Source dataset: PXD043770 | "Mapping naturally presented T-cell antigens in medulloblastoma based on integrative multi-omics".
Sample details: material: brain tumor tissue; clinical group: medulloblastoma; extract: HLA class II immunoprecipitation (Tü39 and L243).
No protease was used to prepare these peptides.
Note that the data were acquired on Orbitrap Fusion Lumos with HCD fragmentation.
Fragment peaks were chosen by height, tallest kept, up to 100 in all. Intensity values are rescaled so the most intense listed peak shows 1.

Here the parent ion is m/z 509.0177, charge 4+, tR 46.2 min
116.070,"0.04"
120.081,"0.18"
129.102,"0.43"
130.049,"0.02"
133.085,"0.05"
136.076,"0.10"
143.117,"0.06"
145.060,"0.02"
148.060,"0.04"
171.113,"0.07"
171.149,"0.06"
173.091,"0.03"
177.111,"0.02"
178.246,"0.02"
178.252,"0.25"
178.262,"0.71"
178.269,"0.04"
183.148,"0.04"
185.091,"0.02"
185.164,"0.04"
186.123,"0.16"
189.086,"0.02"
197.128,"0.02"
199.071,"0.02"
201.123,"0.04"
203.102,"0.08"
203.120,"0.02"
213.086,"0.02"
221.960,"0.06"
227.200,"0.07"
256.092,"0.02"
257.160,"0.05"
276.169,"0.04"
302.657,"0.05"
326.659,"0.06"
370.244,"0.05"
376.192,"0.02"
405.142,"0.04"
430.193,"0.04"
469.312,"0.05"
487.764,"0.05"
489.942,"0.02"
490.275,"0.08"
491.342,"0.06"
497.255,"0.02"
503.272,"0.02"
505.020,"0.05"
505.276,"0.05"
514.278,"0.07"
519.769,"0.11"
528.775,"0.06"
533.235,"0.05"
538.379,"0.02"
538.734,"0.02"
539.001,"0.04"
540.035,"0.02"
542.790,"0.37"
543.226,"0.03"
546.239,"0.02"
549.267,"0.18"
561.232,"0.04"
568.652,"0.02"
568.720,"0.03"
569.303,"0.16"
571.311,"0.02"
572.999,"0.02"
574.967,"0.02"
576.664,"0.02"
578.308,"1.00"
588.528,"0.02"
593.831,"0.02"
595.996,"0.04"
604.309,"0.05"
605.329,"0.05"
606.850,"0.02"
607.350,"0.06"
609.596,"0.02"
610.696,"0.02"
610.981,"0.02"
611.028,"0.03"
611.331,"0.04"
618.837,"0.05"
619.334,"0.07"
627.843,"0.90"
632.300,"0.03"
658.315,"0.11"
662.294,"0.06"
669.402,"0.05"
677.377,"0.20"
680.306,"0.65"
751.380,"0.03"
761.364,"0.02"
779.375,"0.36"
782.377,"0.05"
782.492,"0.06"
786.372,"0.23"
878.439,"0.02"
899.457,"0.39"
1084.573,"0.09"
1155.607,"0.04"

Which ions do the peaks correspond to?
120.081: imm(F), 143.117: int VA-CO, 145.060: int GS, 171.113: int VA, 185.091: int PD-CO, 186.123: int KG, 213.086: int PD, 257.160: int AGK, 276.169: b2, 370.244: int KLQ, 405.142: int GSEM, 505.276: y9-H2O^2, 514.278: y9^2, 542.790: y10^2, 549.267: b5, 569.303: y11-H2O^2, 578.308: y11^2, 618.837: y12-H2O^2, 619.334: y12-NH3^2, 627.843: y12^2, 658.315: y6, 662.294: b6-H2O, 677.377: y13^2, 680.306: b6, 751.380: a7, 761.364: b7-H2O, 779.375: b7, 786.372: y7, 878.439: b8, 899.457: y8, 1084.573: y10, 1155.607: y11

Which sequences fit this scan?
#1 FKGSEMVVAGKLQDRGPDV (98%)

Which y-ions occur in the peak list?
y6, y7, y8, y9, y10, y11, y12 and y13.

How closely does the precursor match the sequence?
Theoretical m/z = 509.0176, thus error = +0.3 ppm.